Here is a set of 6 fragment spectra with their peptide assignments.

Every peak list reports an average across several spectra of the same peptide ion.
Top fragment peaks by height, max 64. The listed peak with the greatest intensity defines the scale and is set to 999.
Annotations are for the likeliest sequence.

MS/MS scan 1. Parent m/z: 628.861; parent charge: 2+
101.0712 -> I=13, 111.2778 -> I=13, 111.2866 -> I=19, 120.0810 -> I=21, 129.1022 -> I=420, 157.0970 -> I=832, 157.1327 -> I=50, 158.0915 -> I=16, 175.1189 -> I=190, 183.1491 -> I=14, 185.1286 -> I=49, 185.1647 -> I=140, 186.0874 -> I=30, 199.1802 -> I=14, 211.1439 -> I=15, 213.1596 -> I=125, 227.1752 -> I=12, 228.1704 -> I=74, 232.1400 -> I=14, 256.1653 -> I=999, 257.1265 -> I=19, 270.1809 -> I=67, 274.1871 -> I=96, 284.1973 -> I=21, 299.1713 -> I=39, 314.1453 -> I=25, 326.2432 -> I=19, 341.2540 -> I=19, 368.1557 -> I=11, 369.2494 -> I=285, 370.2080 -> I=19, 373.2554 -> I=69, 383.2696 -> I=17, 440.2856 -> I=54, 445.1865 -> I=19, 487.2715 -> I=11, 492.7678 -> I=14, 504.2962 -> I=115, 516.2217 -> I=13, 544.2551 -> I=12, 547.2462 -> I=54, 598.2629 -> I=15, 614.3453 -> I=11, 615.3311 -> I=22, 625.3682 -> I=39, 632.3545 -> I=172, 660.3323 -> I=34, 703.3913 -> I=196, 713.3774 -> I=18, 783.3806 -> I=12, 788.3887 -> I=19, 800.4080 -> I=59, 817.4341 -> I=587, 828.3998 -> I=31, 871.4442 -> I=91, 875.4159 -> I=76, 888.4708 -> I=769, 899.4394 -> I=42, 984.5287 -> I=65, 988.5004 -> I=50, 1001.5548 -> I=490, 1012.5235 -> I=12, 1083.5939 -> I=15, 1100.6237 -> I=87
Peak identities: 101.0712 imm Q, 129.1022 a1, 157.0970 b1, 157.1327 int LA-CO, 158.0915 y1-NH3, 175.1189 y1, 185.1286 int LA, 185.1647 int VL-CO, 186.0874 int AN, 213.1596 int VL, 228.1704 a2, 256.1653 b2, 257.1265 int ANA, 274.1871 y2, 284.1973 int VLA, 299.1713 int LAN, 314.1453 int NAQ, 341.2540 a3, 369.2494 b3, 370.2080 int LANA, 373.2554 y3, 440.2856 b4, 445.1865 int NAQM, 487.2715 y4-NH3, 492.7678 y9-NH3 2+, 504.2962 y4, 615.3311 y5-NH3, 625.3682 b6, 632.3545 y5, 703.3913 y6, 800.4080 y7-NH3, 817.4341 y7, 871.4442 y8-NH3, 888.4708 y8, 984.5287 y9-NH3, 1001.5548 y9, 1083.5939 y10-NH3, 1100.6237 y10
First choice: (carb)-LVLANAQMVVR, 99%

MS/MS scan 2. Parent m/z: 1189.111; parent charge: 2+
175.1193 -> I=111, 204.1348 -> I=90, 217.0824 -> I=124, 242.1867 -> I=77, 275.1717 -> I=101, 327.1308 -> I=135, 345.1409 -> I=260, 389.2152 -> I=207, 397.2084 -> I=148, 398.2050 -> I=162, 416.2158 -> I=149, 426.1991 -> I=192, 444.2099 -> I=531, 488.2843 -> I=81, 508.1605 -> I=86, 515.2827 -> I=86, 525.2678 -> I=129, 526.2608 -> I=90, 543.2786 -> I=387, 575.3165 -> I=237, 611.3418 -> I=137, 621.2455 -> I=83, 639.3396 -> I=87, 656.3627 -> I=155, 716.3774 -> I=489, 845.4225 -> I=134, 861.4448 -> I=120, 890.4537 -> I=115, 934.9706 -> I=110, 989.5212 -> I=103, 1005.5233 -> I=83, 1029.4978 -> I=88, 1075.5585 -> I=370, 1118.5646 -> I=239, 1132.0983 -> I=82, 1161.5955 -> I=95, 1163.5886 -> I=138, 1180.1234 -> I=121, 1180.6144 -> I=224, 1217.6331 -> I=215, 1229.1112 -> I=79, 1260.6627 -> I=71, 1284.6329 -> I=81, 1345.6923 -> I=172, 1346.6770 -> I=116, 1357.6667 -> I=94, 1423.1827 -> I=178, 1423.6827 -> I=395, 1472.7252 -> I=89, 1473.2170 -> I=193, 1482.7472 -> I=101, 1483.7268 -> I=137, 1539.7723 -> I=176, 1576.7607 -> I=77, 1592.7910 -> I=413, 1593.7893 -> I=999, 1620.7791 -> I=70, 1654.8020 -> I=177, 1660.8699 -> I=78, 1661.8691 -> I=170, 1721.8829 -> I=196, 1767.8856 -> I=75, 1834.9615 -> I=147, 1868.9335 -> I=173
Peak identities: 204.1348 y2, 242.1867 int LK, 275.1717 y3, 327.1308 b3-H2O, 345.1409 b3, 389.2152 y4, 416.2158 a4, 426.1991 b4-H2O, 444.2099 b4, 488.2843 y5, 515.2827 a5, 525.2678 b5-H2O, 543.2786 b5, 639.3396 b6-NH3, 656.3627 b6, 716.3774 y7, 845.4225 y8, 1834.9615 y17
First choice: ETNVVLKPGMTF(deam)TIEPMVNAGK, 99%

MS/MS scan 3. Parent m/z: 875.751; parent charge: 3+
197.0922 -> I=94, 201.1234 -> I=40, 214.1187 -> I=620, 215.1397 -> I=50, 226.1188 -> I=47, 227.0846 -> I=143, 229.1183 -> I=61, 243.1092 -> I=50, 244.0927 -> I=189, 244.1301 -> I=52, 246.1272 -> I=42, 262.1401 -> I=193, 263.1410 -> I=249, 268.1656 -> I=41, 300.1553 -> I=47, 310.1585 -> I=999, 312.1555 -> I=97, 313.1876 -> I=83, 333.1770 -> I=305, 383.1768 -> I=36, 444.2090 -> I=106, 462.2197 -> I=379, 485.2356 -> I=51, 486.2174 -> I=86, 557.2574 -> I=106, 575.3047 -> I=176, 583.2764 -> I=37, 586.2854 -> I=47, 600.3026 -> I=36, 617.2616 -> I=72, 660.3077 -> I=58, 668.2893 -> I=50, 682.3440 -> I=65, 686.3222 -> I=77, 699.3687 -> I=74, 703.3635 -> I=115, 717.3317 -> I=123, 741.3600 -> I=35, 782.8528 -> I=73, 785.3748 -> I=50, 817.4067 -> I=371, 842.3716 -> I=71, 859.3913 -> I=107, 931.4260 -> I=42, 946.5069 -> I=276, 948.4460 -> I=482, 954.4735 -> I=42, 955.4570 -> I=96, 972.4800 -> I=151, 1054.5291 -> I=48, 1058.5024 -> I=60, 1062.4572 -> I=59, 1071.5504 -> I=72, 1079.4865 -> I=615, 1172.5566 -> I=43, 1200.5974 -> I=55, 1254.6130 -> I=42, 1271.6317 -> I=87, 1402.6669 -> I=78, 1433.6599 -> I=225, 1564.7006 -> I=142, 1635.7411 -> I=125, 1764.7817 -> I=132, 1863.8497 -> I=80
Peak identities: 197.0922 b2-NH3, 201.1234 int VE-CO, 214.1187 b2, 215.1397 int TL, 229.1183 int VE, 243.1092 int NQ, 244.1301 y2-H2O, 262.1401 y2, 300.1553 int VEA, 313.1876 b3, 333.1770 y3, 444.2090 y4-H2O, 462.2197 y4, 485.2356 b5, 575.3047 y5, 586.2854 b6, 682.3440 b7-NH3, 699.3687 b7, 703.3635 y6, 817.4067 y7, 842.3716 b8-NH3, 859.3913 b8, 931.4260 y8-NH3, 948.4460 y8, 954.4735 b9-H2O, 955.4570 b9-NH3, 972.4800 b9, 1054.5291 b10-NH3, 1062.4572 y9-NH3, 1071.5504 b10, 1079.4865 y9, 1200.5974 b11, 1254.6130 b12-NH3, 1271.6317 b12, 1635.7411 y14-H2O
First choice: VNVGDTLC(cam)IVEAM(ox)KMMNQIEADK, 98%

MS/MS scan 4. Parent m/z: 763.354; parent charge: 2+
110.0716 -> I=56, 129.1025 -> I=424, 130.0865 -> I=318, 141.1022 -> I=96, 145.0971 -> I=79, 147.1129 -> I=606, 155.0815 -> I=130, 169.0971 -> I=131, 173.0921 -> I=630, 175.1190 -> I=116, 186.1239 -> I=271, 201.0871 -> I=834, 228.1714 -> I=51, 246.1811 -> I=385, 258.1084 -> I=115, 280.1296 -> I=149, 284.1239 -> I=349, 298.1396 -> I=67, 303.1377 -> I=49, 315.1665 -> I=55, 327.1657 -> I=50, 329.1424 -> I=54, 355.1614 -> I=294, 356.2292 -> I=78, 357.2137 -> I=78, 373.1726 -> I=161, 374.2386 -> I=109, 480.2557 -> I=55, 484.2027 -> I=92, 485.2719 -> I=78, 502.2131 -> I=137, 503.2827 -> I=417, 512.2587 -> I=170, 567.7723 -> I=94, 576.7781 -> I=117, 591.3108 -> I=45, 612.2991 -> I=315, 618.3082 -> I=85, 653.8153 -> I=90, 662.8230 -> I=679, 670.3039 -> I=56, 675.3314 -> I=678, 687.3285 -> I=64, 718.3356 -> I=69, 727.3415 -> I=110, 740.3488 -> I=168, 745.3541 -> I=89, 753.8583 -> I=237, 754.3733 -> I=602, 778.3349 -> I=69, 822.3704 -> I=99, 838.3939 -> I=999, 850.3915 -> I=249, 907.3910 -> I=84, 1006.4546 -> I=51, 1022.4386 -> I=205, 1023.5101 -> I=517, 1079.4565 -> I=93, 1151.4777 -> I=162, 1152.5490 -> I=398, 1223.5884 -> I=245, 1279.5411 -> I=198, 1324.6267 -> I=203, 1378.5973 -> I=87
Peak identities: 129.1025 y1-H2O, 130.0865 y1-NH3, 147.1129 y1, 173.0921 a2, 201.0871 b2, 228.1714 y2-H2O, 246.1811 y2, 258.1084 int EQ, 284.1239 b3-H2O, 355.1614 b4-H2O, 356.2292 y3-H2O, 357.2137 y3-NH3, 373.1726 b4, 374.2386 y3, 484.2027 b5-H2O, 485.2719 y4-H2O, 502.2131 b5, 503.2827 y4, 618.3082 y5, 670.3039 b6-H2O, 675.3314 y6, 838.3939 y7
First choice: AETAEK(cm)YGDEQVK, 99%

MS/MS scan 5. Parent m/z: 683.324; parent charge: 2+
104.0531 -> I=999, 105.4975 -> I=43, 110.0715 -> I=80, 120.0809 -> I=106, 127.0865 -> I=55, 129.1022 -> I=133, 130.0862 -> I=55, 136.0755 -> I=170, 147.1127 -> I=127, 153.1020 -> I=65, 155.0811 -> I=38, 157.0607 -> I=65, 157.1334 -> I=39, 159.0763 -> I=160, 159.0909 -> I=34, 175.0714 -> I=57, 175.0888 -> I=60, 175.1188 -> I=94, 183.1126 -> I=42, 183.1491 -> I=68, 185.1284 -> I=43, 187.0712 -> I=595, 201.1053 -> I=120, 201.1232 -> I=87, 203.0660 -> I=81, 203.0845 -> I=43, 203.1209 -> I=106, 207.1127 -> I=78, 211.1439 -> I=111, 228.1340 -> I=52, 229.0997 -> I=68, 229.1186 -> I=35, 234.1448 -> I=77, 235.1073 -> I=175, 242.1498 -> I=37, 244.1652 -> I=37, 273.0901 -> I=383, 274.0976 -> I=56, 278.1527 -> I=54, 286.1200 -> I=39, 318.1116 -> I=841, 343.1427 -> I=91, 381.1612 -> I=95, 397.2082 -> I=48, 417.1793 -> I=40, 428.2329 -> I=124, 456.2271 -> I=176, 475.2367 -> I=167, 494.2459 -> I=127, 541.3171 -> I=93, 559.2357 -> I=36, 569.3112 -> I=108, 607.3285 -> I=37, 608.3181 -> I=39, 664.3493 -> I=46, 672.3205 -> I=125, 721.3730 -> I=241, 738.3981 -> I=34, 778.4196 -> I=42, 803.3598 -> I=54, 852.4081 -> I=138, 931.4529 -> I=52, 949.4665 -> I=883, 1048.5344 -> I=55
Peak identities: 104.0531 imm M, 129.1022 y1-H2O, 130.0862 y1-NH3, 147.1127 y1, 159.0763 a2, 175.0888 int AM-CO, 187.0712 b2, 201.1053 int PM-CO, 203.0845 int AM, 228.1340 int GGL, 229.0997 int PM, 278.1527 y2, 286.1200 int PMG, 318.1116 b3, 343.1427 int PMGG, 381.1612 y3, 417.1793 b4, 456.2271 int PMGGL, 475.2367 y9 2+, 494.2459 y4, 569.3112 int PMGGLL, 607.3285 y5, 664.3493 y6, 721.3730 y7, 852.4081 y8, 949.4665 y9, 1048.5344 y10
First choice: DAMVPMGGLLCMK, 99%

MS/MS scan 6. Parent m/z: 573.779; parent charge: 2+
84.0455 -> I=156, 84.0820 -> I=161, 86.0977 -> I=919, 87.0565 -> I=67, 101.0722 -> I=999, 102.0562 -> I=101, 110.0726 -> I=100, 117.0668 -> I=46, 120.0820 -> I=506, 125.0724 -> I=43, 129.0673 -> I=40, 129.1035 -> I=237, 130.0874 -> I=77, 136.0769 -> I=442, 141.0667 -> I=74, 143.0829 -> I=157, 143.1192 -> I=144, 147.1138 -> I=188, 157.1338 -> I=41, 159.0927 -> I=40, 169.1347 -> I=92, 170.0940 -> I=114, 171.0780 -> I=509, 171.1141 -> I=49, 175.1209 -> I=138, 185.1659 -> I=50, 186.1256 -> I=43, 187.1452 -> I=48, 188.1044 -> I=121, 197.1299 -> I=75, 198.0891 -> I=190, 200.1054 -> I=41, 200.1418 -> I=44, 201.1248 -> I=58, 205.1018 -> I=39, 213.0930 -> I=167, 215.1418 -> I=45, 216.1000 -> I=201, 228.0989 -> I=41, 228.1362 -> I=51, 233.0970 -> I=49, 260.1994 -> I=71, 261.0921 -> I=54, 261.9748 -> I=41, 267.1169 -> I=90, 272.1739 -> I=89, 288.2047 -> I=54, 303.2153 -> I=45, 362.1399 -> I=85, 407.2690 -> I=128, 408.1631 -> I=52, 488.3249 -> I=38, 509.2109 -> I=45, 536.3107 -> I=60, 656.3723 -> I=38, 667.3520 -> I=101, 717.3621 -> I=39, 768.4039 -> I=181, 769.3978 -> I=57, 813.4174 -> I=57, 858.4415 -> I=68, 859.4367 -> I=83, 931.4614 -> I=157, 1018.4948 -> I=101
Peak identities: 84.0455 imm E-H2O, 84.0820 imm K-NH3, 86.0977 imm L/I, 101.0722 a1, 102.0562 imm E, 120.0820 imm F, 129.0673 b1, 129.1035 y1-H2O, 130.0874 y1-NH3, 136.0769 imm Y, 147.1138 y1, 188.1044 a2, 198.0891 b2-H2O, 205.1018 int TM-CO, 216.1000 b2, 233.0970 int TM, 260.1994 y2, 261.0921 int ME, 362.1399 int TME, 407.2690 y3, 408.1631 int MEF, 509.2109 int TMEF, 536.3107 y4, 667.3520 y5, 768.4039 y6, 769.3978 y6 isotope, 931.4614 y7, 1018.4948 y8
First choice: (cam)-ASYTMEFLK, 99%

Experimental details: Species sampled: Escherichia coli. Which fragmentation method? HCD.